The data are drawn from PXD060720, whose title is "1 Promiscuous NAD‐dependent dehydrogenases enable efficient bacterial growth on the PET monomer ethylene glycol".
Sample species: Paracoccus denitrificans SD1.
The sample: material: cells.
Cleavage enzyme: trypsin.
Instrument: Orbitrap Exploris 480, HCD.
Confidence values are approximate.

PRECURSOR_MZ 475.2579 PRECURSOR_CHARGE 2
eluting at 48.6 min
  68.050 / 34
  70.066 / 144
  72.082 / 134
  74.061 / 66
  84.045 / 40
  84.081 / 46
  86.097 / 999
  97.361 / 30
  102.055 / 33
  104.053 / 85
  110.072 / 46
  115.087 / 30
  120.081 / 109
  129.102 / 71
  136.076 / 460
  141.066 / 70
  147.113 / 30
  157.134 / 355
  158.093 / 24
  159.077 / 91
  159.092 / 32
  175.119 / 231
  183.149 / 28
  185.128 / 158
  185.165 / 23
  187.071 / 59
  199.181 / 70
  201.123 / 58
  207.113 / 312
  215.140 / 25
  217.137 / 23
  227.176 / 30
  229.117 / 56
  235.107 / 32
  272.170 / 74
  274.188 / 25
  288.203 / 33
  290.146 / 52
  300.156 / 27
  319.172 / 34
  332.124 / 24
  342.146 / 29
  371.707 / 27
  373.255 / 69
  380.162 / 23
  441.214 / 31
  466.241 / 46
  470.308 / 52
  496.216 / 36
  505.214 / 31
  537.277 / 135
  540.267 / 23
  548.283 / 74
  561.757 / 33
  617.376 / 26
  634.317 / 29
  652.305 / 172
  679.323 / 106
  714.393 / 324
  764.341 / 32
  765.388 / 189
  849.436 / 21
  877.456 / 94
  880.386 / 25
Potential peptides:
1) AIIDAFGSR - 0.99
Mass error: -1.7 ppm
Cleavages seen: 6 of 8
Protein match: Cardiolipin synthase (Pden_1986, A1B3I4)
Fragment matches: 175.119 (y(1)) | 319.172 (y(3)) | 466.241 (y(4)) | 537.277 (y(5)) | 652.305 (y(6)) | 765.388 (y(7)) | 185.128 (b(2)) | 158.093 (y(1)-17) | 157.134 (a(2)) | 159.077 (internal DA-28) | 187.071 (internal DA) | 199.181 (internal II-28) | 201.123 (internal ID-28) | 227.176 (internal II) | 229.117 (internal ID) | 300.156 (internal IDA) | 86.097 (imm. L/I) | 120.081 (imm. F)